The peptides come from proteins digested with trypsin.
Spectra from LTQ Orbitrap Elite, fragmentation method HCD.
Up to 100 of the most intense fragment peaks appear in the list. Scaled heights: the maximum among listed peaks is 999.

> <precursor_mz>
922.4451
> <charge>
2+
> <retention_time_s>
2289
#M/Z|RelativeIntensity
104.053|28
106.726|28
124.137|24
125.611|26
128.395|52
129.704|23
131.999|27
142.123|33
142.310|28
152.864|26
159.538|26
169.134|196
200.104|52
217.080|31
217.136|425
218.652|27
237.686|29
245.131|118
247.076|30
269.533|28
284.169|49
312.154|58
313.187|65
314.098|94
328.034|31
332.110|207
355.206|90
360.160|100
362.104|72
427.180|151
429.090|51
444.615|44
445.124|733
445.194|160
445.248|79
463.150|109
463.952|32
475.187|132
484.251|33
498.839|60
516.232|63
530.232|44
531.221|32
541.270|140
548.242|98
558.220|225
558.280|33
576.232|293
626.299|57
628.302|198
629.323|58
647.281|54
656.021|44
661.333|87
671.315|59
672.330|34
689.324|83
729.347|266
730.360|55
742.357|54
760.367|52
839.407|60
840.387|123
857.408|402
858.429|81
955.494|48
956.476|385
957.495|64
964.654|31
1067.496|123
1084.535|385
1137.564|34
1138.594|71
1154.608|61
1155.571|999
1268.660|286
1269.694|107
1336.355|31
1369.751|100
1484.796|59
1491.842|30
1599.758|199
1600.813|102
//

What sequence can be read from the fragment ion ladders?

Precursor m/z 922.4451, charge 2+, neutral mass 1842.876 Da.

Beginning at water plus a proton (19.018), read the y ions from the C-terminus:
y2 284.169: +265.151 = a gap, perhaps H + K
y3 355.206: +71.037 = A
y4 484.251: +129.045 = E
y5 541.270: +57.019 = G
y6 628.302: +87.032 = S
y7 729.347: +101.045 = T
y8 857.408: +128.061 = Q
y9 956.476: +99.068 = V
y10 1084.535: +128.059 = Q
y11 1155.571: +71.036 = A
y12 1268.660: +113.089 = L/I
y ion 1599.758: +331.098 = an open gap
Step from the last y ion to MH+: 244.12 = a gap, perhaps F + P, or L/I + M

For the b series, read from the N-terminus and start from a proton (1.007):
b2 245.131: +244.124 = a gap, perhaps F + P, or L/I + M
b3 360.160: +115.029 = D
b4 475.187: +115.027 = D
b5 576.232: +101.045 = T

Together the steps give {244.124}DDTLAQVQTSGEA{265.151}, with each open stretch written as its mass. I and L are not distinguished.

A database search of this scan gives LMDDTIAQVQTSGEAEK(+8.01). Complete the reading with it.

Gap 244.124 -> LM (244.125)
Gap 265.151 -> EK(+8.01) (265.152)
The whole peptide comes to 1842.876 Da, against 1842.876 measured.

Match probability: 99%
Annotation: 104.053 = Imm-M; 200.104 = internal-AQ; 217.080 = internal-DT; 217.136 = a2+; 245.131 = b2+; 247.076 = internal-MD; 284.169 = y2+; 313.187 = internal-IAQ; 314.098 = internal-DDT-H2O; 332.110 = internal-DDT; 355.206 = y3+; 360.160 = b3+; 362.104 = internal-MDD; 445.194 = internal-DDTI; 463.150 = internal-MDDT; 475.187 = b4+; 484.251 = y4+; 541.270 = y5+; 548.242 = a5+; 558.220 = b5-H2O+; 576.232 = b5+; 628.302 = y6+; 729.347 = y7+; 840.387 = y8-NH3+; 857.408 = y8+; 956.476 = y9+; 1084.535 = y10+; 1137.564 = y11-H2O+; 1155.571 = y11+; 1268.660 = y12+; 1599.758 = y15+